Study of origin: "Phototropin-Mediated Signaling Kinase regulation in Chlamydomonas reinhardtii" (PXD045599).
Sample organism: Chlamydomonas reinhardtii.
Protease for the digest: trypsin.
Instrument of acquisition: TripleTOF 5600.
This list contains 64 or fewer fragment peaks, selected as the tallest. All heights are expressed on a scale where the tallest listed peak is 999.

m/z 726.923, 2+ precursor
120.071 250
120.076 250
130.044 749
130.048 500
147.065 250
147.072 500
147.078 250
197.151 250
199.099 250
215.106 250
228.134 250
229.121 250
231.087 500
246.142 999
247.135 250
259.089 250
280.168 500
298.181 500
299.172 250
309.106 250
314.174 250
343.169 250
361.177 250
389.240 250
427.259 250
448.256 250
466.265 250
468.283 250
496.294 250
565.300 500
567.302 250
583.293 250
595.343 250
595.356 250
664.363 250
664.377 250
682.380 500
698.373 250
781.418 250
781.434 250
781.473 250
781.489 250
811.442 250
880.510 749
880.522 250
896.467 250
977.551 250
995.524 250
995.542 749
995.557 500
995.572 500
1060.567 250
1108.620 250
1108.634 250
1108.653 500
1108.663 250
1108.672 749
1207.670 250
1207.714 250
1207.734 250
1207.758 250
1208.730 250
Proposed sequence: VPTPTVSVVDLVVQ, probability 0.99
Modified residues: none; Elemental formula: C66H113N15O21; Intensity explained: 31%; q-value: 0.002; From protein: Glyceraldehyde-3-phosphate dehydrogenase A, chloroplastic (GAPA, P50362); Species: Chlamydomonas reinhardtii; Observed mass: 1451.831 Da; Peptide ends: one end was not made by the enzyme; Order taken from the database: V1-T3, P4-V6
Peak labels: 147.078 [y1], 246.142 [y2], 298.181 [b3], 595.343 [b6], 682.380 [b7], 781.434 [b8], 880.510 [b9], 995.542 [b10], 1108.620 [b11], 1207.714 [b12], 130.048 [y1-NH3], 228.134 [y2-H2O], 229.121 [y2-NH3], 280.168 [b3-H2O], 664.363 [b7-H2O]